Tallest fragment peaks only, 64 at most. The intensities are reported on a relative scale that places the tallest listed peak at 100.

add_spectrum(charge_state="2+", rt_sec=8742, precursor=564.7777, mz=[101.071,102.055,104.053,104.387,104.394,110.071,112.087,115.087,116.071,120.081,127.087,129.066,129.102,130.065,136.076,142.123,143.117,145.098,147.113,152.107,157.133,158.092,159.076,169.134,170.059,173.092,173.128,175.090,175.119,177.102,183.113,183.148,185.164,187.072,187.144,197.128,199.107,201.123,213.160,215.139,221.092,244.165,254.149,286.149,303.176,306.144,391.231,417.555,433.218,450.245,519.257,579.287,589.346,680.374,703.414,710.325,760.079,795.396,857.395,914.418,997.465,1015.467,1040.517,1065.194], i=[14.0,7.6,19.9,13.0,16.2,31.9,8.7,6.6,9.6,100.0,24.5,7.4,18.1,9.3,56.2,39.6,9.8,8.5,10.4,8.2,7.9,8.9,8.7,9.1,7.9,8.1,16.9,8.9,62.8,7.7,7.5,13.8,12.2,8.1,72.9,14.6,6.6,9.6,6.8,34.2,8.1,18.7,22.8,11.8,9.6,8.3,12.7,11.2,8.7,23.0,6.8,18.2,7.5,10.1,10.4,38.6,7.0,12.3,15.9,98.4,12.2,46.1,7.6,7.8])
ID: ITGFMEFQR [high, 99%]
PTMs: none; Molecular formula: C51H77N13O14S; Calculated monoisotopic mass: 1127.5434 Da; Share of listed intensity explained: 57%; Bond coverage: 8 of 8; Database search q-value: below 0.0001; Observed mass: 1127.541 Da; Order not fixed by the main ion series: none
Ion assignments: {"175.119": "y1", "303.176": "y2", "450.245": "y3", "579.287": "y4", "710.325": "y5", "857.395": "y6", "914.418": "y7", "1015.467": "y8", "215.139": "b2", "158.092": "y1-NH3", "286.149": "y2-NH3", "433.218": "y3-NH3", "197.128": "b2-H2O", "254.149": "b3-H2O", "187.144": "a2", "244.165": "a3", "159.076": "internal TG", "306.144": "internal TGF", "101.071": "Q immonium", "102.055": "E immonium", "104.053": "M immonium", "112.087": "R-NH3 immonium", "120.081": "F immonium"}

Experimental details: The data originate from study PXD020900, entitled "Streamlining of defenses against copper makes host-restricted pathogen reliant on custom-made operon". Source species: Bordetella bronchiseptica. The sample: material: cells; medium: Stainer-Scholte medium. Peptides were produced with trypsin as the protease. The mass spectrometer was Q Exactive.